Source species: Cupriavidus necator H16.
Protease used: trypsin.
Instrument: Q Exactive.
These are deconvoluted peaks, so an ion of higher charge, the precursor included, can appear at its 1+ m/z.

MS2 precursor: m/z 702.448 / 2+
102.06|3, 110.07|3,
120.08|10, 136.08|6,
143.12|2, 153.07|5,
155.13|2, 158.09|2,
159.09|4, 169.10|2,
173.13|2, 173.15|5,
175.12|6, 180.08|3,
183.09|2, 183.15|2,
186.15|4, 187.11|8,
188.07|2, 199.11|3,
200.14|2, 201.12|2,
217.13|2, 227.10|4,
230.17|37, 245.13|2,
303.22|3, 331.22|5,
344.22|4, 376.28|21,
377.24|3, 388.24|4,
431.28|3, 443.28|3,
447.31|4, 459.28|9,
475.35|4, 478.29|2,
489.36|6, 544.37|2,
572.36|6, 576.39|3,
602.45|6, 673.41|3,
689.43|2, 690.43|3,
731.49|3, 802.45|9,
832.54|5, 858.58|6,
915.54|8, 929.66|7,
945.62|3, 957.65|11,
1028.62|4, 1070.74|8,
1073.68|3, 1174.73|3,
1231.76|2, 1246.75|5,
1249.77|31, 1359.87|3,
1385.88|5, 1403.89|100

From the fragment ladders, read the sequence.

With m/z 702.448 and charge 2+, the precursor has a neutral mass of 1402.881 Da.

y ladder, read from the C-terminal end, beginning with water plus a proton (19.018):
y1 376.28: +357.26 = K(+229.16)
y2 489.36: +113.08 = L/I
y3 602.45: +113.09 = L/I
y4 731.49: +129.04 = E
y5 832.54: +101.05 = T
y6 945.62: +113.08 = L/I
y? 1073.68: +128.06 = maybe Q, or A + G; order not shown
How far from the last y ion to MH+? 330.21 = T with the terminal +229.16

Starting from a proton (1.007), the b series reads from the N-terminus:
b1 331.22: +330.21 = T with the terminal +229.16
b2 388.24: +57.02 = G
b3 459.28: +71.04 = A
b4 572.36: +113.08 = L/I
b5 673.41: +101.05 = T
b6 802.45: +129.04 = E
b7 915.54: +113.09 = L/I
b8 1028.62: +113.08 = L/I
What is left from the last b ion to MH+ less water: 357.26 = K(+229.16)

Matched peptide: [TMT6plex]-TGALTELLK[TMT6plex]. Calculated mass: 1402.880 Da. These steps cannot tell L from I.

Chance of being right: 99%
Interpreted peaks: 102.06: imm(E) | 230.17: tag ion | 303.22: a1 | 331.22: b1 | 376.28: y1 | 388.24: b2 | 431.28: a3 | 459.28: b3 | 489.36: y2 | 544.37: a4 | 572.36: b4 | 602.45: y3 | 673.41: b5 | 731.49: y4 | 802.45: b6 | 832.54: y5 | 915.54: b7 | 945.62: y6 | 1028.62: b8 | 1073.68: y8 | 1403.89: prec